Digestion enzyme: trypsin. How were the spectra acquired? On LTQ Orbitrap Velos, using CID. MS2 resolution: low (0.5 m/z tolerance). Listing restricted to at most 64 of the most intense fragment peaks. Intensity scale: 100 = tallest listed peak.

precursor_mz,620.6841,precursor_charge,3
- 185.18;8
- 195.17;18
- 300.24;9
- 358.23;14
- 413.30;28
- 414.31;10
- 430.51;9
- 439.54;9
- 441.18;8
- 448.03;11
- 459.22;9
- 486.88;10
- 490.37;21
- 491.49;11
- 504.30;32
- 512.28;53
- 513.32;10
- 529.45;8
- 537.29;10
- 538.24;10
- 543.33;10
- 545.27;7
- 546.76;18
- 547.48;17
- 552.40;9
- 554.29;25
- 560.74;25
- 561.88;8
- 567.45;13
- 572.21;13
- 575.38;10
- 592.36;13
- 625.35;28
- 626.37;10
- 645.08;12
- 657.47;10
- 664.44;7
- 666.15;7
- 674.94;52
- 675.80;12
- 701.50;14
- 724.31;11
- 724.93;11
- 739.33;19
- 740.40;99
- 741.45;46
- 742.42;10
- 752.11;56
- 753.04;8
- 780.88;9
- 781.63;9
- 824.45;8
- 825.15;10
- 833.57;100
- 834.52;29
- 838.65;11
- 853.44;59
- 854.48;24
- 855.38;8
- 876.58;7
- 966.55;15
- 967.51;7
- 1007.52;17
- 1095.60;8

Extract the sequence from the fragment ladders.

The precursor has m/z 620.6841 and charge 3+, which gives a neutral mass of 1859.030 Da.

Starting from water plus a proton (19.018), the y series reads from the C-terminus:
y? 185.18: +166.16 = an unresolved gap
y? 300.24: +115.06 = D
y? 413.30: +113.06 = L/I
y? 512.28: +98.98 = V
y? 625.35: +113.07 = L/I
y? 740.40: +115.05 = D
y? 853.44: +113.04 = L/I
y? 966.55: +113.11 = L/I
y? 1095.60: +129.05 = E
Final y -> MH+: 764.44 = an unresolved gap

The b series goes from the N-terminus, and its starting value is a proton (1.007):
b2 195.17: +194.16 = a mass that would fit G + H, or P + P
b3 358.23: +163.06 = Y
b4 459.22: +100.99 = T
b5 572.21: +112.99 = L/I
b? 1007.52: +435.31 = an unresolved gap

From b 572.21, y 1095.60 and the neutral mass: 193.24 = an unresolved gap

These steps get as far as <gap 194.16>YTL<gap 193.24>ELLDLVLD<gap 166.16>, leaving the gaps open. Leu and Ile weigh the same, so both are written L.

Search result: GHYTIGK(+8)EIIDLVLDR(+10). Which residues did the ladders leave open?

194.16 Da is GH, whose residues add up to 194.080.
193.24 Da is GK(+8), whose residues add up to 193.131.
166.16 Da is R(+10), whose residues add up to 166.109.
Total: 1859.027 Da calculated, 1859.030 Da from the precursor.

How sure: 99%
Annotated peaks:
m/z 185.18: y1
m/z 195.17: b2
m/z 300.24: y2
m/z 358.23: b3
m/z 413.30: y3
m/z 414.31: y3 13C
m/z 430.51: y11^3+
m/z 441.18: b4-H2O
m/z 448.03: b8^2+
m/z 459.22: b4
m/z 504.30: b9^2+
m/z 512.28: y4
m/z 513.32: y4 13C
m/z 554.29: b5-H2O
m/z 560.74: b10^2+
m/z 572.21: b5
m/z 625.35: y5
m/z 626.37: y5 13C
m/z 645.08: y11^2+
m/z 674.94: b12^2+
m/z 701.50: y12^2+
m/z 724.31: b13^2+
m/z 740.40: y6
m/z 741.45: y6 13C
m/z 752.11: y13^2+
m/z 780.88: b14^2+
m/z 833.57: y14^2+
m/z 838.65: b15^2+
m/z 853.44: y7
m/z 854.48: y7 13C
m/z 966.55: y8
m/z 967.51: y8 13C
m/z 1007.52: b9
m/z 1095.60: y9